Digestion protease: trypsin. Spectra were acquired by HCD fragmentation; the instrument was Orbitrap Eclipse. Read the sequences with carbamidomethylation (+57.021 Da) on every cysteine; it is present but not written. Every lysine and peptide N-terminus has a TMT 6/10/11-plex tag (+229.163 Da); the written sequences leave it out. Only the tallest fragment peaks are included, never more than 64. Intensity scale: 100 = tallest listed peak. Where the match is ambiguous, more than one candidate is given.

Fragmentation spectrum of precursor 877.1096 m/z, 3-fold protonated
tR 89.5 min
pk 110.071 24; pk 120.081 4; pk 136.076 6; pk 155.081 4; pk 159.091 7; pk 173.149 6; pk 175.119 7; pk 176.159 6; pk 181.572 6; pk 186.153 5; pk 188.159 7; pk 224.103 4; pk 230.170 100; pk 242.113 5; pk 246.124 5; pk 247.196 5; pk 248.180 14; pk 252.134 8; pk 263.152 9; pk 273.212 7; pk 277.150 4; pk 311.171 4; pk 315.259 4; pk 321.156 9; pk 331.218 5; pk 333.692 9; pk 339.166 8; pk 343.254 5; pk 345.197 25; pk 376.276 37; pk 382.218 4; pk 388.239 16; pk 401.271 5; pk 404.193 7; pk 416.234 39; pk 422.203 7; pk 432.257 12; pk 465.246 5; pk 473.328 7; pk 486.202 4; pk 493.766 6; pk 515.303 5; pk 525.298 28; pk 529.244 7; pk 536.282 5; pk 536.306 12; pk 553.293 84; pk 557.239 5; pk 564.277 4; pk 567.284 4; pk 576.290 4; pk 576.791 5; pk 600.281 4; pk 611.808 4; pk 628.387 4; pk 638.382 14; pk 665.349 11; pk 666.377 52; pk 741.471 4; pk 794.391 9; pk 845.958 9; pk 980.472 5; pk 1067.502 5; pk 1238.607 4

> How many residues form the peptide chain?
20 residues.

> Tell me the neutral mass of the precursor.
The expression (m/z − 1.00728) × 3 evaluates to 2628.307 Da.

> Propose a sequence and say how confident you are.
1. DAHLPPGSM(+15.99)AAVGLSWEECK: near certain

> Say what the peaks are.
110.071  imm H
155.081  int PG
159.091  imm W
224.103  int PGS-18
230.170  cleaved tag
242.113  int PGS
252.134  int PPG
277.150  b3^2
333.692  b4^2
339.166  int PPGS
345.197  b1
376.276  y1
382.218  b5^2
388.239  a2
416.234  b2
486.202  int PPGSM(+15.99)
493.766  b8-18^2
525.298  a3
536.306  y2
553.293  b3
557.239  int PPGSM(+15.99)A
567.284  b9-18^2
576.290  b9^2
576.791  b9^2+i
611.808  b10^2
638.382  a4
665.349  y3
666.377  b4
794.391  y4
980.472  y5
1067.502  y6

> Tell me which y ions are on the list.
y1, y2, y3, y4, y5 and y6.

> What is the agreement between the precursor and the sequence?
Computed m/z 877.1100, giving -0.5 ppm error.